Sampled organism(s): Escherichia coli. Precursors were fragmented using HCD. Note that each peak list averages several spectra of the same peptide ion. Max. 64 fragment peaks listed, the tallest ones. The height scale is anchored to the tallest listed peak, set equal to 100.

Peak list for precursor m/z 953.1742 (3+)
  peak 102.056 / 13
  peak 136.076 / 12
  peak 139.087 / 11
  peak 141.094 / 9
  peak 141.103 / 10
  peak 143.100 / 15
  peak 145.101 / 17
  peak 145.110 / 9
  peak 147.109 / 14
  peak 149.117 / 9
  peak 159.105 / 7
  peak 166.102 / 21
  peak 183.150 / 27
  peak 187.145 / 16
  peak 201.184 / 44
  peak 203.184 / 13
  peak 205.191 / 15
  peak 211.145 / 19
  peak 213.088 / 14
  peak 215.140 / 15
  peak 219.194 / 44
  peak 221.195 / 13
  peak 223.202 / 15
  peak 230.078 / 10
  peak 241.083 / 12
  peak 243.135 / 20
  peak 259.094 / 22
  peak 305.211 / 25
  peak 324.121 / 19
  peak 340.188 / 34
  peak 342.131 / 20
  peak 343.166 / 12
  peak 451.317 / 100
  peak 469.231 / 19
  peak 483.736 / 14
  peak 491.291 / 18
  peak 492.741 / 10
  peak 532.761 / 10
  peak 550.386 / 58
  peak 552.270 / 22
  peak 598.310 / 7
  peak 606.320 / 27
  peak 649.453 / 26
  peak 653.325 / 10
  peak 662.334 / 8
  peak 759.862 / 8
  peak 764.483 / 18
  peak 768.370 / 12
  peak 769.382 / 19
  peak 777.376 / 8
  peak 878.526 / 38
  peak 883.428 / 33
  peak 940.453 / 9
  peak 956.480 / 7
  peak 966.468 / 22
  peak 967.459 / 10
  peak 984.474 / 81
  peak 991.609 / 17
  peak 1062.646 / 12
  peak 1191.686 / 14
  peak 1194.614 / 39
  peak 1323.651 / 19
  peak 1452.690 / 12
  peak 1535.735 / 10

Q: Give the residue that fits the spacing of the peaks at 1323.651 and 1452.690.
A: The gap is 129.039, which matches glutamate (E), residue mass 129.043.

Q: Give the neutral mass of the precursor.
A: Neutral mass: 2856.501 Da; formula: (m/z − 1.00728) × 3.

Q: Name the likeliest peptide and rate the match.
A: (+304.21)-WDYNTPIEETLEALNDVVK(+304.21)
P(correct): 99%

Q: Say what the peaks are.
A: 451.32 -> y1, 984.47 -> b5, 550.39 -> y2, 1194.61 -> b7, 878.53 -> y5, 340.19 -> internal PIE, 883.43 -> b4, 183.15 -> internal PI-CO, 606.32 -> b2, 649.45 -> y3, 305.21 -> intact tag, 966.47 -> b5-H2O, 259.09 -> internal EE, 243.14 -> internal IE, 1323.65 -> b8, 769.38 -> b3, 211.15 -> internal PI, 469.23 -> internal PIEE, 764.48 -> y4, 491.29 -> b1, 991.61 -> y6, 187.15 -> internal TL-CO, 215.14 -> internal TL, 1191.69 -> y8, 102.06 -> imm. E, 1062.65 -> y7, 136.08 -> imm. Y, 1452.69 -> b9, 241.08 -> internal EE-H2O, 343.17 -> internal LND, 230.08 -> internal ND, 967.46 -> b5-H2O iso1, 1535.74 -> b10-H2O, 956.48 -> a5

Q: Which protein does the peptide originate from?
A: 1-deoxyxylulose-5-phosphate synthase YajO (yajO, P77735), residues 129 to 147.

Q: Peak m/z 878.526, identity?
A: m/z 878.526, ion y5, the last 5 residues (NDVVK), charge 1+.

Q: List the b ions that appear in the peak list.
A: b1, b2, b3, b4, b5, b7, b8 and b9.

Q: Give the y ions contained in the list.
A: y1, y2, y3, y4, y5, y6, y7 and y8.